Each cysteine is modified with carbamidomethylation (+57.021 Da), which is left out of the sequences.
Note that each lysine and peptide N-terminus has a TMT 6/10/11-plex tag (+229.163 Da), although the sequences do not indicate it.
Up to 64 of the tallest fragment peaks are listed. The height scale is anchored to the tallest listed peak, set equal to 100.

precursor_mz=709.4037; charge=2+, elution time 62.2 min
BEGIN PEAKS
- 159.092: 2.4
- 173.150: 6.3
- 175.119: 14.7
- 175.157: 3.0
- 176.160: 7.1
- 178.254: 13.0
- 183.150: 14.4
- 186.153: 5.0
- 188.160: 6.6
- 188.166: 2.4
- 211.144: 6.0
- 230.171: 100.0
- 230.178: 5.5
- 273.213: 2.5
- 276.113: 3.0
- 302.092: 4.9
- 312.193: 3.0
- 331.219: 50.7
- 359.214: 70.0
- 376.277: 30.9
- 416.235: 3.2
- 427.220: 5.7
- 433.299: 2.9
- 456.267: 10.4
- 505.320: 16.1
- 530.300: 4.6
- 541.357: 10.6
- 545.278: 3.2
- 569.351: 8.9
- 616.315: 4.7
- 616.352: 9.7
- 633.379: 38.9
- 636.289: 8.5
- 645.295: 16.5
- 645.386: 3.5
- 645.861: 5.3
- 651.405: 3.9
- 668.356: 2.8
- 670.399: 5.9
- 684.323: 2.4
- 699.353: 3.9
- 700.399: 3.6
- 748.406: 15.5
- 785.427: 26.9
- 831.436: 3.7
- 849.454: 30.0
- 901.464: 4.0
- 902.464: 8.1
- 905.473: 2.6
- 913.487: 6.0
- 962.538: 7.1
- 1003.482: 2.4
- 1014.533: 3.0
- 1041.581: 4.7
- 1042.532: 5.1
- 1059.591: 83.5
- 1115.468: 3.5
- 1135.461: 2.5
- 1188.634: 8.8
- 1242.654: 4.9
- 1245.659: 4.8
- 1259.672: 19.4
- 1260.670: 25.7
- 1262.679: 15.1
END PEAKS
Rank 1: EPITDQEK, probability 99%
Molecular formula: C56[13C]8H106N12[15N]2O21; Calculated mass: 1416.7866 Da; Precursor error: +4.4 ppm; Matched intensity: 71%; Cleavages seen: 7 of 7; Protein: Nitroreductase (Dhaf_2131, B8FS29); Residues: 17-24; Taxon: Desulfitobacterium hafniense; Order not shown by the fragments: none
What each peak is:
BEGIN PEAKS
- 159.092: 2.4 <?>
- 173.150: 6.3 <?>
- 175.119: 14.7 <?>
- 175.157: 3.0 <?>
- 176.160: 7.1 <?>
- 178.254: 13.0 <?>
- 183.150: 14.4 <internal PI-28>
- 186.153: 5.0 <?>
- 188.160: 6.6 <?>
- 188.166: 2.4 <?>
- 211.144: 6.0 <internal PI>
- 230.171: 100.0 <tag ion>
- 230.178: 5.5 <?>
- 273.213: 2.5 <?>
- 276.113: 3.0 <?>
- 302.092: 4.9 <?>
- 312.193: 3.0 <internal PIT>
- 331.219: 50.7 <a1>
- 359.214: 70.0 <b1>
- 376.277: 30.9 <y1>
- 416.235: 3.2 <?>
- 427.220: 5.7 <internal PITD>
- 433.299: 2.9 <?>
- 456.267: 10.4 <b2>
- 505.320: 16.1 <y2>
- 530.300: 4.6 <y7^2+>
- 541.357: 10.6 <a3>
- 545.278: 3.2 <?>
- 569.351: 8.9 <b3>
- 616.315: 4.7 <?>
- 616.352: 9.7 <y3-17>
- 633.379: 38.9 <y3>
- 636.289: 8.5 <?>
- 645.295: 16.5 <?>
- 645.386: 3.5 <?>
- 645.861: 5.3 <?>
- 651.405: 3.9 <?>
- 668.356: 2.8 <?>
- 670.399: 5.9 <b4>
- 684.323: 2.4 <internal PITDQE>
- 699.353: 3.9 <?>
- 700.399: 3.6 <prec-18^2+>
- 748.406: 15.5 <y4>
- 785.427: 26.9 <b5>
- 831.436: 3.7 <y5-18>
- 849.454: 30.0 <y5>
- 901.464: 4.0 <?>
- 902.464: 8.1 <?>
- 905.473: 2.6 <?>
- 913.487: 6.0 <b6>
- 962.538: 7.1 <y6>
- 1003.482: 2.4 <?>
- 1014.533: 3.0 <a7>
- 1041.581: 4.7 <y7-18>
- 1042.532: 5.1 <b7>
- 1059.591: 83.5 <y7>
- 1115.468: 3.5 <?>
- 1135.461: 2.5 <?>
- 1188.634: 8.8 <?>
- 1242.654: 4.9 <?>
- 1245.659: 4.8 <?>
- 1259.672: 19.4 <?>
- 1260.670: 25.7 <?>
- 1262.679: 15.1 <?>
END PEAKS

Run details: Source species: Desulfitobacterium hafniense DCB-2. Recorded for this sample: strain: DCB-2; material: cells; extract: OFF-Gel peptide fraction; fraction: 01. Peptides were produced with trypsin as the protease. Acquisition: HCD on Orbitrap Fusion Lumos.